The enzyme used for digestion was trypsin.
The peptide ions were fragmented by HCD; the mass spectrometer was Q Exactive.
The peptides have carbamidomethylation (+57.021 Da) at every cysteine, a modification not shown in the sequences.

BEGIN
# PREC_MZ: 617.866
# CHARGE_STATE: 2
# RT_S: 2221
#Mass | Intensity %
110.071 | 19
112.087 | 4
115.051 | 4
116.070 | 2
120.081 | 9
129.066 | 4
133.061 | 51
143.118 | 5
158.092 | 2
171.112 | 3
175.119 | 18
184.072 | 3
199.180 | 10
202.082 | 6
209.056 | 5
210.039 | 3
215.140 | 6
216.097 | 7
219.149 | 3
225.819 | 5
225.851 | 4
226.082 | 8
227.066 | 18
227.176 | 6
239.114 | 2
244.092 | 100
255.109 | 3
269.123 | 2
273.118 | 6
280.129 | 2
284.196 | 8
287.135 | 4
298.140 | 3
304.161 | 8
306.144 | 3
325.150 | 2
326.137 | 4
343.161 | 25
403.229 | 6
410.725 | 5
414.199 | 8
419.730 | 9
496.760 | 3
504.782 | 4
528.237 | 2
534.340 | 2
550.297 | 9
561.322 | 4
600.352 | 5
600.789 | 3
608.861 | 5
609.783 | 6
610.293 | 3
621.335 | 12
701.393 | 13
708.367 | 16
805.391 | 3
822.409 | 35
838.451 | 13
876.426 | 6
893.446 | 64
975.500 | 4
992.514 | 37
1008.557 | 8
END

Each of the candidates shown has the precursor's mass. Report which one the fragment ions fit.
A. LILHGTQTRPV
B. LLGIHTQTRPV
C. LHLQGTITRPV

Candidate B. The number of matched b and y ions is 8 for A, 11 for B and 2 for C.

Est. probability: 99%
Ion assignments: 215.14 y2, 600.35 y5, 701.39 y6, 838.45 y7, 419.73 y7++, 1008.56 y9, 504.78 y9++, 561.32 y10++, 227.18 b2, 284.20 b3, 534.34 b5, 410.73 y7-H2O++, 199.18 a2, 608.86 p-H2O++, 110.07 immonium H, 112.09 immonium R-NH3